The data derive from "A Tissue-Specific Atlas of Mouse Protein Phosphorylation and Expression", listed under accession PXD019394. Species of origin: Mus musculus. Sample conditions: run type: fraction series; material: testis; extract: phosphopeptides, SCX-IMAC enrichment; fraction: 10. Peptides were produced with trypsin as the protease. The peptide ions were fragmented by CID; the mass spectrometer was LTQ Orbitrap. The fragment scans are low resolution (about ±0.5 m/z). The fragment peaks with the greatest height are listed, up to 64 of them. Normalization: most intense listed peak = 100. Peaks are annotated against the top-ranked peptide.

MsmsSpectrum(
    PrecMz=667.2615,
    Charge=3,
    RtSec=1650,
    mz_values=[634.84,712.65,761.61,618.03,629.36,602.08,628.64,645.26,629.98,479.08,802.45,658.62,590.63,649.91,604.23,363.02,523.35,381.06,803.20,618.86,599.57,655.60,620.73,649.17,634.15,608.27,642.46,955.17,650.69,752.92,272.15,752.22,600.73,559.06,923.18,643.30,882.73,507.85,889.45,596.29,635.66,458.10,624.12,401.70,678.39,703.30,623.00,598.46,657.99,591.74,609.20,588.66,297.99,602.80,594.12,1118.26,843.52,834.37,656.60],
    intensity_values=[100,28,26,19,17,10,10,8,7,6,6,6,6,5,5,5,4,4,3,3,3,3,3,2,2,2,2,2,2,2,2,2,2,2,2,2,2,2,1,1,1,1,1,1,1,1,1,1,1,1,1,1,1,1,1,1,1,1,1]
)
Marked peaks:
802.45  y7
523.35  y9(2+) +RS
629.36  y11(2+) +PD
761.61  y13(2+) +PS[Phospho]
479.08  b3 +HC[Carbamidomethyl]T[Phospho]
803.20  y14-98(2+)
381.06  b3-98
645.26  b5-98
590.63  b9-18(2+)
634.84  precursor-98(3+)
Peptide call: HC[Carbamidomethyl]T[Phospho]PS[Phospho]PDRSPELSSNR
Confidence: 99%
Lower-ranked matches: none close
Mods: carbamidomethylation on C2, phosphorylation on T3 and phosphorylation on S5
Formula: C73H120N26O34P2S
Calculated mass: 1998.7656 Da
Precursor mass error: -1.5 ppm
Bond coverage: 4 of 15
Source protein: RNA-binding protein 15 (Rbm15, Q0VBL3)
Residues: 666-681
Organism: Mus musculus